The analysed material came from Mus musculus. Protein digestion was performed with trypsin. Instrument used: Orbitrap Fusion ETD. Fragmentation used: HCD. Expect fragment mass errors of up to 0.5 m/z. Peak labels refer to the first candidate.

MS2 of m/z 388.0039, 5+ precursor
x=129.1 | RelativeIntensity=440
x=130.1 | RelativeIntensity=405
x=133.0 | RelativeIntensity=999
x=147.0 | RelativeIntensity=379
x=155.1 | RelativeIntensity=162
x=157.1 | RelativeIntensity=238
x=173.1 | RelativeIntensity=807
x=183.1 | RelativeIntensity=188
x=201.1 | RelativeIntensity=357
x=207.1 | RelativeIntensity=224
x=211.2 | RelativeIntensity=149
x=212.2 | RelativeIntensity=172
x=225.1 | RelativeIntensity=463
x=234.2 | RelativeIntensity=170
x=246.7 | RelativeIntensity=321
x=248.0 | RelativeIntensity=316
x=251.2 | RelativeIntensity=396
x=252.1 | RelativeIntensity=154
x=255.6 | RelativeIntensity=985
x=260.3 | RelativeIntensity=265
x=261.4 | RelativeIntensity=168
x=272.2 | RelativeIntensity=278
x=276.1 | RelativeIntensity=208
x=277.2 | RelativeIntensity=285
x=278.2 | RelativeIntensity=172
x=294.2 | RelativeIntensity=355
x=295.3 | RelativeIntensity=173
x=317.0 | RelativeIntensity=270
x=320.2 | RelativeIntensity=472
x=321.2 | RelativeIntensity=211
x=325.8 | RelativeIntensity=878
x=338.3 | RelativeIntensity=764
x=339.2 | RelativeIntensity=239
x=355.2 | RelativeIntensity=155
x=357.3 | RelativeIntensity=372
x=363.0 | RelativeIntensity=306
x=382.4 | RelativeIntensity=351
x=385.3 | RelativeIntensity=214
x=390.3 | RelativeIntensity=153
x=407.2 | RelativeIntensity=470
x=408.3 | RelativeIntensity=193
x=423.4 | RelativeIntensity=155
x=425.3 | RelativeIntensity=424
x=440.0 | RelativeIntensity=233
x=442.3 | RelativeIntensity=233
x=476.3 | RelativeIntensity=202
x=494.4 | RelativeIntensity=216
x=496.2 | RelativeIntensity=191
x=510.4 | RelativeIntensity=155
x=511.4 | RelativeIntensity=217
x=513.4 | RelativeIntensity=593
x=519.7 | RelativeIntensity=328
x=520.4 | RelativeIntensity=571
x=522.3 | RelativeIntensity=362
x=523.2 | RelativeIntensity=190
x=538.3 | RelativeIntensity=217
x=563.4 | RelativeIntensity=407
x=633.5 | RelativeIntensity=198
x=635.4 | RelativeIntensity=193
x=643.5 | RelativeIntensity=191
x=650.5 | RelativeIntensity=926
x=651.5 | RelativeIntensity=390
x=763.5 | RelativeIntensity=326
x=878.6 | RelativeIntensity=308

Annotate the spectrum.
147.0 → y1+
260.3 → y2+
357.3 → y3+
513.4 → y4+
650.5 → y5+
763.5 → y6+
382.4 → y6++
878.6 → y7+
440.0 → y7++
519.7 → y8++
563.4 → y9++
643.5 → y10++
201.1 → b2+
538.3 → b5+
129.1 → y1-H2O+
183.1 → b2-H2O+
173.1 → a2+
496.2 → y12+++ or y4-NH3+
633.5 → b6-H2O+ or y5-NH3+

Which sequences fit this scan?
LSLHSLC(+57.02)SC(+57.02)DIHRPLK [high]

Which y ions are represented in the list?
y1, y2, y3, y4, y5, y6, y7, y8, y9 and y10.